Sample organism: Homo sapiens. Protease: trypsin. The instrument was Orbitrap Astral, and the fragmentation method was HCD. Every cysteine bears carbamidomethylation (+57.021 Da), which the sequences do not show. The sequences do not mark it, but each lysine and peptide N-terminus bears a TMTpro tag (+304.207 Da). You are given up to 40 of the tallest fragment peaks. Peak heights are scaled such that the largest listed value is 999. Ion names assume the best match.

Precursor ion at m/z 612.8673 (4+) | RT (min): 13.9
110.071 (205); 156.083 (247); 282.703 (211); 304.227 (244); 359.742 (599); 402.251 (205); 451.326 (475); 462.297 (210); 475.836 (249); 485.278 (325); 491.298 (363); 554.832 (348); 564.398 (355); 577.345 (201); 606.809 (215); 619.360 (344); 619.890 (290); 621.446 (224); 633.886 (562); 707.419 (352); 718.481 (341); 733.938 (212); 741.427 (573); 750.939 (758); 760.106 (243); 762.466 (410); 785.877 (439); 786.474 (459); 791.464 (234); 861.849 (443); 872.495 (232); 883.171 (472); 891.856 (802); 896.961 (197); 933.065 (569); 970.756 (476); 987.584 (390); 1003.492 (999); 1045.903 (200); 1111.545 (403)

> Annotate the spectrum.
y1 +K 451.326
y2 +L 564.398
y2(2+) 282.703
y4 +PG 718.481
y4(2+) 359.742
b1 +W 491.298
b2(2+) +K 462.297
b4(2+) +ET 577.345
b5(2+) +L 633.886
b6(2+) +F 707.419
b7(2+) +S 750.939
b8-H2O(2+) 791.464

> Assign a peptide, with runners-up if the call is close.
WKETLFSVMPGLK (prob. 99%)

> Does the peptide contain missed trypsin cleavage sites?
1 found, after K2.

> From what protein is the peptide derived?
Inter-alpha-trypsin inhibitor heavy chain H4 (ITIH4, Q14624), residues 814 to 826.

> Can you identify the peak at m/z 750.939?
m/z 750.939: b7(2+), the first 7 residues (WKETLFS), charge 2+.

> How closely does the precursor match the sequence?
The calculated m/z is 612.8681, so the error is -1.3 ppm.